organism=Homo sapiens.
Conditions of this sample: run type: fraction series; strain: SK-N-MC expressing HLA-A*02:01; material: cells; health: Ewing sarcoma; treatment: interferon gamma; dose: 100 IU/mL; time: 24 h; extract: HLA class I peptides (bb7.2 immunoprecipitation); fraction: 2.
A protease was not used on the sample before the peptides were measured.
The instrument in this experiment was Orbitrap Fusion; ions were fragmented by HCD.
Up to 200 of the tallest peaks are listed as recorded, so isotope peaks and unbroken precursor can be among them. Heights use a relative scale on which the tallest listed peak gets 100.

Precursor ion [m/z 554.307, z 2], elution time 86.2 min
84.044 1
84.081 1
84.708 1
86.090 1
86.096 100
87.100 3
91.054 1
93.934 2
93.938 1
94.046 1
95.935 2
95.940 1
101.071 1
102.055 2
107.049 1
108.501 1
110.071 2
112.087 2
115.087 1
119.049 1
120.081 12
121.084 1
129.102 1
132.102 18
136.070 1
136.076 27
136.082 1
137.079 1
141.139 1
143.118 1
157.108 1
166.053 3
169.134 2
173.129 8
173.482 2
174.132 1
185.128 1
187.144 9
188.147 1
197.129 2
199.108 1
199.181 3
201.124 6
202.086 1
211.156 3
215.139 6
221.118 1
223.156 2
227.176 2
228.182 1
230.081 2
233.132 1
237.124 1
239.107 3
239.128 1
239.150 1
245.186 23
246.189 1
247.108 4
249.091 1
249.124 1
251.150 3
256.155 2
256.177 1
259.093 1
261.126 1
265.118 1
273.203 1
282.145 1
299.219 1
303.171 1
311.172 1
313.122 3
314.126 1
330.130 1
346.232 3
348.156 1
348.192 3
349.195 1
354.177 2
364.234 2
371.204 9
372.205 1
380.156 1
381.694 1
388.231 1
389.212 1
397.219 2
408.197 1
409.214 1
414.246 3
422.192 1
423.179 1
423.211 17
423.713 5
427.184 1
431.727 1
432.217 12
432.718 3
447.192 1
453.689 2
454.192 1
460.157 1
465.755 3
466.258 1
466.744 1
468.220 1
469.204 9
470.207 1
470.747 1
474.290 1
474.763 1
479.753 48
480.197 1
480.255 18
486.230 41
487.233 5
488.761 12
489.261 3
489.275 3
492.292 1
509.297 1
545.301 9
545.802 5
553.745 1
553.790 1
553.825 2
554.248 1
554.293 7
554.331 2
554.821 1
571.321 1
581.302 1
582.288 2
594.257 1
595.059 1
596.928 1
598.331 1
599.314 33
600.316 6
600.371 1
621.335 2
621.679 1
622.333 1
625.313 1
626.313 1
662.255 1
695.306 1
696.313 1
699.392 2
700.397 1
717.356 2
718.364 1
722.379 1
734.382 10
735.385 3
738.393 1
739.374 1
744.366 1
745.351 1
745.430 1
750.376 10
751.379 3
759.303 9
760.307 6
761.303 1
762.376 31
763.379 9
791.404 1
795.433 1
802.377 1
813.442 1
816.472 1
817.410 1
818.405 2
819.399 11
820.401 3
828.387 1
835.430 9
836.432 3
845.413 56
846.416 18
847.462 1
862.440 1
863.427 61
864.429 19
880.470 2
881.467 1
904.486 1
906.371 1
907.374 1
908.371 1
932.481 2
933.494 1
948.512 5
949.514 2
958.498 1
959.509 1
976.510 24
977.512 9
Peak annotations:
m/z 132.102: y1
m/z 245.186: y2
m/z 346.232: y3
m/z 509.297: y4
m/z 256.177: b2
m/z 371.204: b3
m/z 486.230: b4
m/z 599.314: b5
m/z 762.376: b6
m/z 381.694: b6^2
m/z 863.427: b7
m/z 432.217: b7^2
m/z 976.510: b8
m/z 488.761: b8^2
m/z 227.176: y2-H2O
m/z 239.150: b2-NH3
m/z 354.177: b3-NH3
m/z 468.220: b4-H2O
m/z 469.204: b4-NH3
m/z 581.302: b5-H2O
m/z 582.288: b5-NH3
m/z 744.366: b6-H2O
m/z 745.351: b6-NH3
m/z 845.413: b7-H2O
m/z 423.211: b7-H2O^2
m/z 958.498: b8-H2O
m/z 479.753: b8-H2O^2
m/z 228.182: a2
m/z 571.321: a5
m/z 734.382: a6
m/z 835.430: a7
m/z 948.512: a8
m/z 545.301: precursor-H2O^2
m/z 187.144: int(TL-CO)
m/z 197.129: int(TL-H2O)
m/z 215.139: int(TL)
m/z 237.124: int(YT-CO)
m/z 247.108: int(YT-H2O)
m/z 265.118: int(YT)
m/z 330.130: int(VDD)
m/z 86.096: L/I immonium
m/z 112.087: R-NH3 immonium
m/z 136.076: Y immonium
m/z 87.100: L/I immonium iso1
m/z 137.079: Y immonium iso1
m/z 188.147: int(TL-CO) iso1
m/z 246.189: y2 iso1
m/z 372.205: b3 iso1
m/z 423.713: b7-H2O^2 iso1
m/z 432.718: b7^2 iso1
m/z 470.207: b4-NH3 iso1
m/z 480.255: b8-H2O^2 iso1
m/z 487.233: b4 iso1
m/z 489.261: b8^2 iso1
m/z 545.802: precursor-H2O^2 iso1
m/z 600.316: b5 iso1
m/z 735.385: a6 iso1
m/z 763.379: b6 iso1
m/z 836.432: a7 iso1
m/z 846.416: b7-H2O iso1
m/z 864.429: b7 iso1
m/z 949.514: a8 iso1
m/z 959.509: b8-H2O iso1
m/z 977.512: b8 iso1
Candidate: RVDDLYTLL - confident, 99%
PTMs: none; Calculated monoisotopic mass: 1106.5972 Da; Backbone bonds with an ion: 7 of 8; Organism: Homo sapiens